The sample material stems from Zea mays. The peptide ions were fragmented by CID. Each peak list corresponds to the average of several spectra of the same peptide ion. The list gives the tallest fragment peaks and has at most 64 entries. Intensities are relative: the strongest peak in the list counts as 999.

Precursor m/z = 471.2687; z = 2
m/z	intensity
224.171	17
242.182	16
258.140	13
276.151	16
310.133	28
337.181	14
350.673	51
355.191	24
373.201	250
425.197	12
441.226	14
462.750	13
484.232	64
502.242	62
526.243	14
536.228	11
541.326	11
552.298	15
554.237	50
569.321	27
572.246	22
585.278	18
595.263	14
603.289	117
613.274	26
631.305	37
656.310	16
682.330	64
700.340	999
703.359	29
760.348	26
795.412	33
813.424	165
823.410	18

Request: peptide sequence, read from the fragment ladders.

The precursor ion at m/z 471.2687 carries charge 2+, so its neutral mass is 940.523 Da.

The y-ion series, read from the C-terminus, with a start of 19.018 (water plus a proton):
y2 276.151: +257.133 = possibly A + W, or E + K, or R + T (order not shown)
y3 373.201: +97.050 = P
y4 502.242: +129.041 = E
y5 603.289: +101.047 = T
y6 700.340: +97.051 = P
y7 813.424: +113.084 = L/I
Final y -> MH+: 128.11 = K

Here is the b series, read from the N-terminus and starting from a proton (1.007):
b2 242.182: +241.175 = possibly K + L/I (order not shown)
b ion 569.321: +327.139 = unidentified residues
b ion 795.412: +226.091 = possibly E + P (order not shown)
Taking water and the last b ion from MH+ leaves 128.11 = K

Given the precursor mass, the b ion at 795.412 and the y ion at 276.151 break bonds that are 129.03 apart: E

We match the spectrum to KLPTEPEK, calculated mass 940.523 Da. The ladders do not distinguish L from I.

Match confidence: 0.99
Fragment annotation:
* 700.340 = y6
* 373.201 = y3
* 813.424 = y7
* 603.289 = y5
* 682.330 = y6-H2O
* 484.232 = y4-H2O
* 502.242 = y4
* 350.673 = y6++
* 554.237 = internal-PTEPE
* 795.412 = b7
* 569.321 = b5
* 355.191 = y3-H2O
* 585.278 = y5-H2O
* 224.171 = b2-H2O
* 242.182 = b2
* 276.151 = y2
* 552.298 = b5-NH3
* 441.226 = internal-LPTE
* 462.750 = parent-NH3++
* 258.140 = y2-H2O
* 425.197 = internal-PTEP
* 541.326 = a5